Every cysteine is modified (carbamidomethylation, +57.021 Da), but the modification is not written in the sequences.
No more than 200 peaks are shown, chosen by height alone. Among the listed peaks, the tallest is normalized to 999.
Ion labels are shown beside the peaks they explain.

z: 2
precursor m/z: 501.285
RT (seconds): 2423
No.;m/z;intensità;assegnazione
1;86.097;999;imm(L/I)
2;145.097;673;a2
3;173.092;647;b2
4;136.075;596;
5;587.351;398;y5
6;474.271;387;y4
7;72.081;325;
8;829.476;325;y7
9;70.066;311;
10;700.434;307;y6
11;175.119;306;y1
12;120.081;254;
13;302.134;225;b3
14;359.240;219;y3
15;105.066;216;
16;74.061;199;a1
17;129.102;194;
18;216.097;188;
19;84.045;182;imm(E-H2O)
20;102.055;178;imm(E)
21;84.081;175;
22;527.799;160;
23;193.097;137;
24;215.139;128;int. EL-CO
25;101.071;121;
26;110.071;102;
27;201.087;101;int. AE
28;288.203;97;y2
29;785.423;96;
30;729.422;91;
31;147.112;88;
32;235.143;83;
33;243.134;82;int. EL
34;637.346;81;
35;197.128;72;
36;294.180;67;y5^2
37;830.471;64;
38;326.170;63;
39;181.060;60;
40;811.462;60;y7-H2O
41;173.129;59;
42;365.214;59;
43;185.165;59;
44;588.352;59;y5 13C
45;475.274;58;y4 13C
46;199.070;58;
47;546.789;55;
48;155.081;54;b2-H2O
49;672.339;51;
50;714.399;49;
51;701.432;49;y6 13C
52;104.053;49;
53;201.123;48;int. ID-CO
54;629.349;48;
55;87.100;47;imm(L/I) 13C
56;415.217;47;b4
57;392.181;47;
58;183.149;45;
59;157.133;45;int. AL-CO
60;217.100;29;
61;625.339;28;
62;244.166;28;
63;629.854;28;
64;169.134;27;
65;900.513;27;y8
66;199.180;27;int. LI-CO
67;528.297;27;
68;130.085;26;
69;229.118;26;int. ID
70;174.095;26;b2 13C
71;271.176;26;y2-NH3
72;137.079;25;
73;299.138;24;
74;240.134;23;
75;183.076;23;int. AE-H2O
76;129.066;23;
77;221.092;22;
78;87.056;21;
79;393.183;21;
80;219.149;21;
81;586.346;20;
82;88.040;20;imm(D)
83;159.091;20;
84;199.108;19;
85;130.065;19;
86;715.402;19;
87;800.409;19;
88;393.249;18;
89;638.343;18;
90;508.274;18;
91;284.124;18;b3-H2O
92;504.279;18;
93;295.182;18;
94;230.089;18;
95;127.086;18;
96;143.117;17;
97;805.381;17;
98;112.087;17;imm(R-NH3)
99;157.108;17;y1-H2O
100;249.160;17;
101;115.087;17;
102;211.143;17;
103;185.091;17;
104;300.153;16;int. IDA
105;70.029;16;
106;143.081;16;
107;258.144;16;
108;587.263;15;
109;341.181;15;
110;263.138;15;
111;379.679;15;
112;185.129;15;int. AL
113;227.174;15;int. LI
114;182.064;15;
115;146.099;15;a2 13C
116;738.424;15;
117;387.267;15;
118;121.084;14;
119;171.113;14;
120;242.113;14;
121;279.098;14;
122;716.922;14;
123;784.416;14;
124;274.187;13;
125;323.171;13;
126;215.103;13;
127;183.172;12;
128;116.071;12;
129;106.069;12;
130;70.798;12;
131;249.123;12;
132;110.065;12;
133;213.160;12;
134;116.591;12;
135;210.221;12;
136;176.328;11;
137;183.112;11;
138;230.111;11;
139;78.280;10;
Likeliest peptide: TAELIDALR
Conf.: almost certain
PTMs: none
Molecular formula: C43H76N12O15
Monoisotopic mass: 1000.5553 Da
Matched intensity: 55%
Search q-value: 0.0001
Protein: EF-hand domain-containing protein (TGGT1_230350, S7V2E0)
Protein positions: 1045-1053
Taxon: Toxoplasma gondii
Measured neutral mass: 1000.555 Da

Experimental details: Sampled organism(s): Toxoplasma gondii GT1. Cleavage enzyme: trypsin. Measurements were performed with Q Exactive Plus as the instrument.